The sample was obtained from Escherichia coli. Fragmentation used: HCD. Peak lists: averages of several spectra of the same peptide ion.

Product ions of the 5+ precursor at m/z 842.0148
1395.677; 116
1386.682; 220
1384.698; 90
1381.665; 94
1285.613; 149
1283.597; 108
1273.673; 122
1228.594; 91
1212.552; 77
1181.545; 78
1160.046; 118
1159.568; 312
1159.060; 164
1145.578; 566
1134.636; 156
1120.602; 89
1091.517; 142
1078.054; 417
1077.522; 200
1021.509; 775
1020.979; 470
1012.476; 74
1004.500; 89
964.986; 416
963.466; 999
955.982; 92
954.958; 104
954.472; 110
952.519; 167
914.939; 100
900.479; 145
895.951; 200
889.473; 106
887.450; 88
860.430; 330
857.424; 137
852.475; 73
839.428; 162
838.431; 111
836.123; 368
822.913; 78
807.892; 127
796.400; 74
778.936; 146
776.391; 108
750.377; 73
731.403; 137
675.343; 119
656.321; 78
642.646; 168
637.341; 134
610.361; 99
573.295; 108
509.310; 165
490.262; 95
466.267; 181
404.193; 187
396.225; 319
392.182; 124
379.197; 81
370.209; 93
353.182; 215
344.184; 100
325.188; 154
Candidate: NPALITMFDRPTFSAGAVYIDPDVDITGHSDLTGQSANAK
P(correct): 98%
Other possibilities: none in contention
Elemental formula: C184H285N49O62S; Order not shown by the fragments: N1-L4, M7-S14, A15-G16, I26-T27, H29-S30, G34-Q35, S36-K40
Assignments:
379.197  b4-17
392.182  int YID
396.225  b4
490.262  y5
509.310  b5
610.361  b6
642.646  y19^3+
675.343  y7
750.377  y15^2+
776.391  y8
796.400  b14^2+
807.892  y16^2+
822.913  b15-18^2+
857.424  y17^2+
860.430  b16^2+
889.473  y9
895.951  b17^2+
914.939  y18^2+
954.958  y19-17^2+
963.466  y19^2+
1004.500  y10
1020.979  y20^2+
1077.522  y21^2+
1159.060  y22^2+
1159.568  y22^2+ iso1
1228.594  y12
1285.613  y13